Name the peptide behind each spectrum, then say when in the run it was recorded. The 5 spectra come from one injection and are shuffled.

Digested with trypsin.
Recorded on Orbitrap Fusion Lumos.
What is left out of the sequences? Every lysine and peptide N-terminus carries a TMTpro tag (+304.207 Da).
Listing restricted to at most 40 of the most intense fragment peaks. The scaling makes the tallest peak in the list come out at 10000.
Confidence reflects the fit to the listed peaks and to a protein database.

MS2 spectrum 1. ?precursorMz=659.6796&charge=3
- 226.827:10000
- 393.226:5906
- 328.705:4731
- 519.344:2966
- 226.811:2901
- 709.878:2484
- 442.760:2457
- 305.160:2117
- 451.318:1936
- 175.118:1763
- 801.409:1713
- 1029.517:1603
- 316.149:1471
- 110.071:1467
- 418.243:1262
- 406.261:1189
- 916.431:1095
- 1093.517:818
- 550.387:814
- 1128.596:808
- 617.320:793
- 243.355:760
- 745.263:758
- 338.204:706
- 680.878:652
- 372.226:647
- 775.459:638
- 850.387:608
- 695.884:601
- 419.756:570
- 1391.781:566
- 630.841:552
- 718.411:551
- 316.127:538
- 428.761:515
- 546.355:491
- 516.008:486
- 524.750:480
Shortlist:
* TIHEVLDM[Oxidation]TIEEAR, very strong, 99%
Annotation:
175.118,y(1)
617.320,y(5)
1093.517,y(9)
406.261,b(1)
519.344,b(2)
328.705,b(3)++
393.226,b(4)++
442.760,b(5)++
801.409,y(7)-CH4SO
916.431,y(8)-CH4SO
1029.517,y(9)-CH4SO
110.071,immonium H
Retention time: 69.7 min

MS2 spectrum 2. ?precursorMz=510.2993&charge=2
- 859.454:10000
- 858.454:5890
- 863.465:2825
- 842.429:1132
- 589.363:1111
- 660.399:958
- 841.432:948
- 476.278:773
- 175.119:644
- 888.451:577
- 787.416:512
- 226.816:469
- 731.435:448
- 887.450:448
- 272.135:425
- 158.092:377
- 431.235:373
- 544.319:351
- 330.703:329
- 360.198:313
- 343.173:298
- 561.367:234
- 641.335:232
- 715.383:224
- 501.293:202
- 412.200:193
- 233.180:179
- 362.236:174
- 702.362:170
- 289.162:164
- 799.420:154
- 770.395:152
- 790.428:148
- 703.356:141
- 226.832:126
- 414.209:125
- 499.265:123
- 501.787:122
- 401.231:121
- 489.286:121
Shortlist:
* GNLAAGGR, very strong, 99%
Annotation:
175.119,y(1)
289.162,y(3)
360.198,y(4)
431.235,y(5)
544.319,y(6)
362.236,b(1)
476.278,b(2)
589.363,b(3)
660.399,b(4)
731.435,b(5)
158.092,y(1)-NH3
272.135,y(3)-NH3
343.173,y(4)-NH3
414.209,y(5)-NH3
641.335,y(7)-NH3
561.367,a(3)
501.293,p-H2O++
501.787,p-NH3++
Retention time: 30.0 min

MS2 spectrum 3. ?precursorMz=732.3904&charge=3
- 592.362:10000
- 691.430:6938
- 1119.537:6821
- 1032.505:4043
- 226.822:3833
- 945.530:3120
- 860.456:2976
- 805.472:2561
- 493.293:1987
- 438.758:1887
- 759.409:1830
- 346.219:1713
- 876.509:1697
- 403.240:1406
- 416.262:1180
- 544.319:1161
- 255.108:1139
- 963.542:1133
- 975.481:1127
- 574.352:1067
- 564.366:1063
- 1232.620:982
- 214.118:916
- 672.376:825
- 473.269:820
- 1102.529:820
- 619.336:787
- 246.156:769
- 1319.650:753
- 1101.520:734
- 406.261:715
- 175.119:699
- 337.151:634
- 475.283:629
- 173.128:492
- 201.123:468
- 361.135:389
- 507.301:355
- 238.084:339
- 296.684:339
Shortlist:
* TSVVNASISGDTSQQGLAR, very strong, 99%
Annotation:
175.119,y(1)
246.156,y(2)
416.262,y(4)
544.319,y(5)
672.376,y(6)
759.409,y(7)
860.456,y(8)
975.481,y(9)
1032.505,y(10)
1119.537,y(11)
1232.620,y(12)
1319.650,y(13)
406.261,b(1)
493.293,b(2)
592.362,b(3)
691.430,b(4)
805.472,b(5)
876.509,b(6)
963.542,b(7)
1101.520,y(11)-H2O
475.283,b(2)-H2O
574.352,b(3)-H2O
945.530,b(7)-H2O
564.366,a(3)
173.128,SI-CO internal
201.123,SI internal
214.118,VN internal
361.135,SGDT internal
1102.529,y(11)-H2O M+1
Retention time: 53.6 min

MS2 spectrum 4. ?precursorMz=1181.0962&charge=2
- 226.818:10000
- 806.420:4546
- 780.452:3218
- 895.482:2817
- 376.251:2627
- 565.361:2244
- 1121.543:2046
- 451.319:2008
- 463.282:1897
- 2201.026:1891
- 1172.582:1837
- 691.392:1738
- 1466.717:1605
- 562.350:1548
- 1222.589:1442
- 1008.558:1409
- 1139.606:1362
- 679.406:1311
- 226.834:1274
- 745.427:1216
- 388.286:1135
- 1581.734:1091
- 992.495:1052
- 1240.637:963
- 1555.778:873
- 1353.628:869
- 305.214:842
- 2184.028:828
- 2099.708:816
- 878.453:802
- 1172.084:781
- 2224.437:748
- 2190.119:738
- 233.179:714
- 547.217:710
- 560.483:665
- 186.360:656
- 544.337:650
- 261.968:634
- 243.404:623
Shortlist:
* ASVEDWETMIDTNNK, very strong, 99%
Annotation:
451.319,y(1)
565.361,y(2)
679.406,y(3)
780.452,y(4)
895.482,y(5)
1008.558,y(6)
1139.606,y(7)
1240.637,y(8)
1555.778,y(10)
376.251,b(1)
463.282,b(2)
562.350,b(3)
691.392,b(4)
806.420,b(5)
992.495,b(6)
1121.543,b(7)
1222.589,b(8)
1353.628,b(9)
1466.717,b(10)
1581.734,b(11)
878.453,y(5)-NH3
544.337,b(3)-H2O
1172.084,p-H2O++
1172.582,p-NH3++
305.214,tag ion
Retention time: 79.1 min

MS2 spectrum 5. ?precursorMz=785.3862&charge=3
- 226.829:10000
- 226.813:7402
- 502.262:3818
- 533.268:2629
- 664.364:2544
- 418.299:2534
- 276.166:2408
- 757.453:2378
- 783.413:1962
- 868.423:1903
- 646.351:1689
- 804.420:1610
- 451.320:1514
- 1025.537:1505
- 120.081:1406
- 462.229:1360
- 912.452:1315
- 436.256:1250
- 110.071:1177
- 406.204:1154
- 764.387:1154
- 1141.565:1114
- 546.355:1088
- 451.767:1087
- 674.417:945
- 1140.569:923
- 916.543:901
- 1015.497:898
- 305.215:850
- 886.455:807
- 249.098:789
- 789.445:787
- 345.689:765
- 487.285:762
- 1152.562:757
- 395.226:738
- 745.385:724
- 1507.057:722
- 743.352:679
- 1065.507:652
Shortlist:
* MLDM[Oxidation]GFAQDIEHIAGETR, very strong, 99%
Annotation:
276.166,y(2)
462.229,y(4)
533.268,y(5)
646.351,y(6)
783.413,y(7)
912.452,y(8)
1025.537,y(9)
1140.569,y(10)
436.256,b(1)
664.364,b(3)
868.423,b(5)
1015.497,b(6)
804.420,b(5)-CH4SO
110.071,immonium H
120.081,immonium F
305.215,tag ion
1141.565,y(10) M+1
Retention time: 83.8 min